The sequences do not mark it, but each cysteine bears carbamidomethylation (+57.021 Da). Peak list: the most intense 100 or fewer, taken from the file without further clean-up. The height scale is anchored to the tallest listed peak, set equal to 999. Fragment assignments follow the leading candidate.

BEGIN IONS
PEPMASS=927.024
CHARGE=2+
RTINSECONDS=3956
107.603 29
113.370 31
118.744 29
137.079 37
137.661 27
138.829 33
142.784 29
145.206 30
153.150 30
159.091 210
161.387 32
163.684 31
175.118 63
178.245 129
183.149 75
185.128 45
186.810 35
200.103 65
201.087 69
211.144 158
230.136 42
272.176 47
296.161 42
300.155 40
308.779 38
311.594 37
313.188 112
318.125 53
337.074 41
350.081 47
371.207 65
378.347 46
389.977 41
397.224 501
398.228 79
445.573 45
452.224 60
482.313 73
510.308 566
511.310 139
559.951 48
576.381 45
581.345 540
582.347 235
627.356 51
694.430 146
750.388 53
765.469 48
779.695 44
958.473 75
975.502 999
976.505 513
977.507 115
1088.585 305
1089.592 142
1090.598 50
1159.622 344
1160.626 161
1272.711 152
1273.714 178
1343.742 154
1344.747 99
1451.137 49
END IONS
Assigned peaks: imm W = 159.091, y1+ = 175.118, a2+ = 183.149, LA internal = 185.128, b2+ = 211.144, WLA internal = 371.207, b3+ = 397.224, b3+ isotope = 398.228, y3+ = 452.224, a4+ = 482.313, b4+ = 510.308, b4+ isotope = 511.310, b5+ = 581.345, b5+ isotope = 582.347, b6+ = 694.430, y6+ = 750.388, b7+ = 765.469, y9-NH3+ = 958.473, y9+ = 975.502, y9+ isotope = 976.505, y9+ 2nd isotope = 977.507, y10+ = 1088.585, y10+ isotope = 1089.592, y10+ 2nd isotope = 1090.598, y11+ = 1159.622, y11+ isotope = 1160.626, y12+ = 1272.711, y12+ isotope = 1273.714, y13+ = 1343.742, y13+ isotope = 1344.747
Proposed sequence: (+26.02)-ALWLAIALPGAGQIYNR (0.90)
Calculated mass: 1852.0359 Da
Matched intensity: 81%

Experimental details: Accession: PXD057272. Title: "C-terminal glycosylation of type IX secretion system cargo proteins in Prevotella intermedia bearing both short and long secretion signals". The sample under study is from Prevotella intermedia ATCC 25611 = DSM 20706. Sample conditions: strain: ATCC 25611; medium: brain-heart infusion and tryptic soy broth with hemin, vitamin K and cysteine; time: 24 h growth. Protease used: trypsin. Note that the instrument was Orbitrap Fusion Lumos.